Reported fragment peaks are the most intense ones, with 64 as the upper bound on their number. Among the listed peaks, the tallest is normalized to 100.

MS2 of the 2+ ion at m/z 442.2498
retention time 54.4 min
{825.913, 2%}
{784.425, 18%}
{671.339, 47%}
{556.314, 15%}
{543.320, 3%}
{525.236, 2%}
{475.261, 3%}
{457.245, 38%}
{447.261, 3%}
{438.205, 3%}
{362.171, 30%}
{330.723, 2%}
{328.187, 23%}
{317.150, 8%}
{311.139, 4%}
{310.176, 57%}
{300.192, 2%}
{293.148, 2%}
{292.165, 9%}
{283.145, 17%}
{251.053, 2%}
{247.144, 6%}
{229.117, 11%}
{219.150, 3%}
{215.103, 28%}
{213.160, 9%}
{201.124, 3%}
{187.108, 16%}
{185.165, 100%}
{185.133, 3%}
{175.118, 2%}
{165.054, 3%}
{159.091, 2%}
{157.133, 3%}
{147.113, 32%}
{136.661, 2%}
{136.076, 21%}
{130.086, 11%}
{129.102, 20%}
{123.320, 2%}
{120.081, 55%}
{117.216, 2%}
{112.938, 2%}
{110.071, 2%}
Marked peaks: imm(F) (120.08) | y(1)-H2O (129.10) | y(1)-NH3 (130.09) | imm(Y) (136.08) | y(1) (147.11) | a(2) (185.17) | DV-CO internal (187.11) | ID-CO internal (201.12) | b(2) (213.16) | DV internal (215.10) | VF-CO internal (219.15) | ID internal (229.12) | VF internal (247.14) | FY-CO internal (283.15) | y(2)-H2O (292.17) | y(2)-NH3 (293.15) | a(3) (300.19) | y(2) (310.18) | FY internal (311.14) | b(3) (328.19) | DVF internal (362.17) | y(3) (457.25) | DVFY internal (525.24) | y(4) (556.31) | y(5) (671.34) | y(6) (784.43)
Suggested sequence: VIDVFYK
Estimated probability: 0.99
Molecular formula: C44H66N8O11 | Precursor mass error: -0.1 ppm | Cleavages seen: 6 of 6 | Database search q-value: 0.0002 | Order not shown by the fragments: none

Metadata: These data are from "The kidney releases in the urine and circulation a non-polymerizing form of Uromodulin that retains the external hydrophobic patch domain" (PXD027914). Sample origin: Homo sapiens. Recorded for this sample: material: urine; method: Orbitrap Exploris 480, FAIMS 3 compensation voltages, 180 min gradient. Peptides were produced with trypsin as the protease. Fragment ions were generated by HCD.